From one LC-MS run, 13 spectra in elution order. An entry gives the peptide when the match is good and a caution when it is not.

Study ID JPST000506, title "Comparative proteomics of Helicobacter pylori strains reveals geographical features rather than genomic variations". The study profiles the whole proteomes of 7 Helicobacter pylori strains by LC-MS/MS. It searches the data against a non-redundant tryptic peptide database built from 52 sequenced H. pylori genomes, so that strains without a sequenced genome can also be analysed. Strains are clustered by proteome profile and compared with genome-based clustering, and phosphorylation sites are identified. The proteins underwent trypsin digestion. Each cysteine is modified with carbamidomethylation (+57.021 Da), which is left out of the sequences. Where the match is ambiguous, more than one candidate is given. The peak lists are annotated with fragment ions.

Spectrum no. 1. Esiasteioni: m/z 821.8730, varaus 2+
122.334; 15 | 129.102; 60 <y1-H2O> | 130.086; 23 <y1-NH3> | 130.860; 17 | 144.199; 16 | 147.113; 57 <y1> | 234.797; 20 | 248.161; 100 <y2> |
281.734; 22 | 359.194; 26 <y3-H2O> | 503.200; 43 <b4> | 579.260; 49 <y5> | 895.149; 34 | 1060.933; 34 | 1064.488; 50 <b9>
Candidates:
1. RACDFSVLDSDETK, 0.90
Error: +0.6 ppm; Organism: Helicobacter pylori

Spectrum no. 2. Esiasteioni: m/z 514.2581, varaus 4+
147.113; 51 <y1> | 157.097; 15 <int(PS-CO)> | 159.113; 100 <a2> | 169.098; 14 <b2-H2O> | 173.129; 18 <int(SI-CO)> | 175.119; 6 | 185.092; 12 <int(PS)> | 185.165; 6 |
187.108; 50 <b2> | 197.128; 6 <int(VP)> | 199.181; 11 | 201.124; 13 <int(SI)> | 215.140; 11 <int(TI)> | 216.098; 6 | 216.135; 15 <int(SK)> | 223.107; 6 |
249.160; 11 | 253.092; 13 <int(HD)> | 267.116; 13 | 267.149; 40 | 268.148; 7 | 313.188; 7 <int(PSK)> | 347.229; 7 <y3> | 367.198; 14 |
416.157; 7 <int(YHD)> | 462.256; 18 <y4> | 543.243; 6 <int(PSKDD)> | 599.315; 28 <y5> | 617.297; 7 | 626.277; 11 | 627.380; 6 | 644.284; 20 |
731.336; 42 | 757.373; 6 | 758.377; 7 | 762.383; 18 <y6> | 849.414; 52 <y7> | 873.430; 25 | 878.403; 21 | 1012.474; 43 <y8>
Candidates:
1. VSVPSKDDTIYSYHDSIK, 0.90
Error: +1.4 ppm

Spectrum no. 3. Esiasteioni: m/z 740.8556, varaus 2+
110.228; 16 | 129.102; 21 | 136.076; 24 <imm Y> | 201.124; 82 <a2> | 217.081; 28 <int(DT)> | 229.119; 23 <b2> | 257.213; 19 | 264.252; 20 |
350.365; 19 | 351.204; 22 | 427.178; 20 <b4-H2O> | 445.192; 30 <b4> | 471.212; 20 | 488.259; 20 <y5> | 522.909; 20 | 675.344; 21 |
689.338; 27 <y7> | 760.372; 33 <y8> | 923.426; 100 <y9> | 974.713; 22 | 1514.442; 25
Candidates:
1. DIDTLYANSGAQGR, 0.90
Error: +0.9 ppm

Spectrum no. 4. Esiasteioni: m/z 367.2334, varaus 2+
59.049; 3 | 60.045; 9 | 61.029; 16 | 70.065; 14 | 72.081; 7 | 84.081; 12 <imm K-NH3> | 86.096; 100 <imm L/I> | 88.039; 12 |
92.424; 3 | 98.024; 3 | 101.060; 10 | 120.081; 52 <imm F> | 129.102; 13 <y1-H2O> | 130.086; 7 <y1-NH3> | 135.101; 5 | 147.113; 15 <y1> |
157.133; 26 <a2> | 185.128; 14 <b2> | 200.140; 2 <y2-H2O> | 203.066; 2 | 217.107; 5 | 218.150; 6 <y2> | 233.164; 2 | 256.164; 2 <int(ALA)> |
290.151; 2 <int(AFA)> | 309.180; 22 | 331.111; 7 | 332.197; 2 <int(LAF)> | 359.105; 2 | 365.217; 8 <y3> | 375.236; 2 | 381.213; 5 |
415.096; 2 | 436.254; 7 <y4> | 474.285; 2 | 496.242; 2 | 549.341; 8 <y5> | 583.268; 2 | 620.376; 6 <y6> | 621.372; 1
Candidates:
1. LALAFAK, 0.99
Error: -1.6 ppm

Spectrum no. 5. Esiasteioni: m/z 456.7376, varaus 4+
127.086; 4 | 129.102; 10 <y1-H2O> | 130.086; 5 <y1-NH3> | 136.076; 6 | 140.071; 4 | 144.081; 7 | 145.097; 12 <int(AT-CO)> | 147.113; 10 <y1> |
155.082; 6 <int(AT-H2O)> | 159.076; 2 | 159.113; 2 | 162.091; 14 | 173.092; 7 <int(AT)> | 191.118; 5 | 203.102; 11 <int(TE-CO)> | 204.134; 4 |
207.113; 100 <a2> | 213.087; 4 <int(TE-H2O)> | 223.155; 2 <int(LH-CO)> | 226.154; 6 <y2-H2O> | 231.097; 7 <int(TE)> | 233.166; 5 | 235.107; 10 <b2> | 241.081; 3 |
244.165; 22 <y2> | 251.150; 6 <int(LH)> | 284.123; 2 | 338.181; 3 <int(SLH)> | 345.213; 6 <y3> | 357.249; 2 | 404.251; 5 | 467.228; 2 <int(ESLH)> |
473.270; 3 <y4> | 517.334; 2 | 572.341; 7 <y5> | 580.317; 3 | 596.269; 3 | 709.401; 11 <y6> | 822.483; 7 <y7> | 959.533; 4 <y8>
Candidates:
1. SFATEESLHLHVQTPK, 0.99
Error: -0.0 ppm; Organism: Helicobacter pylori

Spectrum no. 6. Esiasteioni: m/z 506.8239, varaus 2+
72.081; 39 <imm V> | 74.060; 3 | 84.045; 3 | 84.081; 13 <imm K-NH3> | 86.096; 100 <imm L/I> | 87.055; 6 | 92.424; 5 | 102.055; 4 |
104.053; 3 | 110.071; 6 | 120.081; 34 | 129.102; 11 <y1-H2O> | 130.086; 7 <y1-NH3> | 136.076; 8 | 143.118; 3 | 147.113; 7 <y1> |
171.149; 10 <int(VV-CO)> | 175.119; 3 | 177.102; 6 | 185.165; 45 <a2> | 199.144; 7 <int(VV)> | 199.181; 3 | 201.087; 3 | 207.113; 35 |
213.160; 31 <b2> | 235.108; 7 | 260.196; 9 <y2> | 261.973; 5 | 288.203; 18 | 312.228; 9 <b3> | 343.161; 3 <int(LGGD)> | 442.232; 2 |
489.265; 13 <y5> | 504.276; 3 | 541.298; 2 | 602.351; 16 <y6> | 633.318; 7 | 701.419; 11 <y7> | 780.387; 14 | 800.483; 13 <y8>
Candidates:
1. LVVVLGGDLK, 0.99
Error: +0.4 ppm; Organism: Helicobacter pylori

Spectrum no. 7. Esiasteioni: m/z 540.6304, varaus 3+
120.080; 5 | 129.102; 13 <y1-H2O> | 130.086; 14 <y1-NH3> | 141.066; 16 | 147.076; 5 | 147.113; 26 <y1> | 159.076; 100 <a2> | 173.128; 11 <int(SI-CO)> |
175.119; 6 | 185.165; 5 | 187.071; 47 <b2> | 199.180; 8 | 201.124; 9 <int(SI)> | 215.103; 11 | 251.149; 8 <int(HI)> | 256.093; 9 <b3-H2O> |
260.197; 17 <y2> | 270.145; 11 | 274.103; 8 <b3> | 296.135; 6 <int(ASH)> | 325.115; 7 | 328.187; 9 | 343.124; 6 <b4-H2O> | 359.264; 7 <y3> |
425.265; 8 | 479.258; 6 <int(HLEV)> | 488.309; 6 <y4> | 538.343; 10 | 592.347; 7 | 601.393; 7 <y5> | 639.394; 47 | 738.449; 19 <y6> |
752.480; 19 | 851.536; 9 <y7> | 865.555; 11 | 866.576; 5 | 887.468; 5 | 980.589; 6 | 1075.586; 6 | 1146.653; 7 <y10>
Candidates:
1. DASSIASHIHLEVIK, 0.99
Error: +0.9 ppm; Organism: Helicobacter pylori
Likely interfering peptide: VDLITIHLR (2+, m/z 540.33): y1 at 175.119, b2 at 215.103, b3 at 328.187, y3 at 425.265, y4 at 538.343, y5 at 639.394, y6 at 752.480, y8 at 980.589

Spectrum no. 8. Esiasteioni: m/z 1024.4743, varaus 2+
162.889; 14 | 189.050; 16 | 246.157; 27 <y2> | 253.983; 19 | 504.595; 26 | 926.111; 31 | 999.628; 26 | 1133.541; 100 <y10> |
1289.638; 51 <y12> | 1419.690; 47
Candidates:
1. DATDNLEGVSQSELEVDAR, 0.60

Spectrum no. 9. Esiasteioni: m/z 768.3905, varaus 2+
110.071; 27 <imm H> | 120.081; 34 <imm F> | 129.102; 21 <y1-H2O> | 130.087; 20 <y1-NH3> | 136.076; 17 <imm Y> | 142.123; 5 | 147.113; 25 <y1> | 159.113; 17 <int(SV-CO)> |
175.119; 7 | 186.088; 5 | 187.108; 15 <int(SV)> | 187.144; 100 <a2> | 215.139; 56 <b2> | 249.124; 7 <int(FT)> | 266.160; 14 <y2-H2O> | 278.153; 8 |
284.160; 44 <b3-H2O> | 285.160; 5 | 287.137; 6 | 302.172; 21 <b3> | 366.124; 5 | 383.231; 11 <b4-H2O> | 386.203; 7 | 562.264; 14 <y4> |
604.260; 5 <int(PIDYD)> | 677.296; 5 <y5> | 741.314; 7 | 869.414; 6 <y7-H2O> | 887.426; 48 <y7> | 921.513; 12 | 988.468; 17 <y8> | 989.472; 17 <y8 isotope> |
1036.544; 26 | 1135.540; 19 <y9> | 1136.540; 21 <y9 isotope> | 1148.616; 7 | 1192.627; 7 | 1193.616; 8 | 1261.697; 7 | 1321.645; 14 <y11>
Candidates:
1. TLSVFTPIDYDHK, 0.99
Error: -0.2 ppm

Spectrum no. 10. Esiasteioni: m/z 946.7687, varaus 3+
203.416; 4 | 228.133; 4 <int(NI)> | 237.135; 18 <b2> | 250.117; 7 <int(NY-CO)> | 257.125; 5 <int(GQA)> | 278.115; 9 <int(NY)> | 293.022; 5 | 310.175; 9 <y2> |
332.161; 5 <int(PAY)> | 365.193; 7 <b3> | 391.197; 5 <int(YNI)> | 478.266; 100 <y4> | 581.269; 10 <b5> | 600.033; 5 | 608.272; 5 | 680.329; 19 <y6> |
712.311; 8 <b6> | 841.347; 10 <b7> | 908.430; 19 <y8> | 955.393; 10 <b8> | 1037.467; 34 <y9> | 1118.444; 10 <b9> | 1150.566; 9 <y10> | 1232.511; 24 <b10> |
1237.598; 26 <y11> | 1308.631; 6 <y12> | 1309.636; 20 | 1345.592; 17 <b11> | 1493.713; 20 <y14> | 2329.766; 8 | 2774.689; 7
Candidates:
1. VHQSEMENYNIGQASIEEVSDPAYK, 0.99
Error: +1.0 ppm; Organism: Helicobacter pylori

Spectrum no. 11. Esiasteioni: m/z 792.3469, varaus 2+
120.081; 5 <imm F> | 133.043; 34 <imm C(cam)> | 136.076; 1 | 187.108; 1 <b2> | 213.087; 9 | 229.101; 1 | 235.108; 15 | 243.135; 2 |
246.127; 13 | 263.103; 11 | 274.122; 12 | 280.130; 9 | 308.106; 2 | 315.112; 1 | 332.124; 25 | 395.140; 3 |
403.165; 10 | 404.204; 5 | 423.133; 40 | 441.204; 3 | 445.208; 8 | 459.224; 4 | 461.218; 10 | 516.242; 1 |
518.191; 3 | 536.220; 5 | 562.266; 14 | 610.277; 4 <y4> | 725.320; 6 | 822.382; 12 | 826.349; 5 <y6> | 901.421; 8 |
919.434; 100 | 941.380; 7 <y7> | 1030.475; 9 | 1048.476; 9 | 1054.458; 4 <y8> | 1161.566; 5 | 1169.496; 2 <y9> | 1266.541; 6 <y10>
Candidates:
1. VSMPDIDTDFCQR, 0.90
Error: +2.3 ppm; Organism: Helicobacter pylori

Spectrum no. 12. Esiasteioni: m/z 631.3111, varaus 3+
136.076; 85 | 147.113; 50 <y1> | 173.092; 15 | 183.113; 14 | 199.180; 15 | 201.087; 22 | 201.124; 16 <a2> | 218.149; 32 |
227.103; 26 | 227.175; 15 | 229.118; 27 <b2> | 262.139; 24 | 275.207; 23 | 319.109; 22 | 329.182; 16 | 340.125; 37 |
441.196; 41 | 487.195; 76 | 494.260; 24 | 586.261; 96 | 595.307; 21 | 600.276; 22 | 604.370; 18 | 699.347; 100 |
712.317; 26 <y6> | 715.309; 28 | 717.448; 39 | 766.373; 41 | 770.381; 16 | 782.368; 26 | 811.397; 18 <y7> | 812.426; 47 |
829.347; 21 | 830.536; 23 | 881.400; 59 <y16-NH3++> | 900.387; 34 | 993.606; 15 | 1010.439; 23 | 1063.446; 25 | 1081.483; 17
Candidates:
1. LDLAPEVDVEVTSM(ox)ETK, 0.90
Error: -0.9 ppm; Organism: Helicobacter pylori

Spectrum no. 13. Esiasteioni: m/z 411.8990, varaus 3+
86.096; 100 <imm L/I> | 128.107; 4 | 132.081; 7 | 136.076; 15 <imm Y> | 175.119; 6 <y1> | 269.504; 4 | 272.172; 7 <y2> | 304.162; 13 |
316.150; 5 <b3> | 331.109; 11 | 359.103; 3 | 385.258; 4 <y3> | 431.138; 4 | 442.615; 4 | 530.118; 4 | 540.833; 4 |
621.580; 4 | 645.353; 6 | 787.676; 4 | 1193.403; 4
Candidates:
1. ISDLVASYLPR, 0.90
Error: -1.1 ppm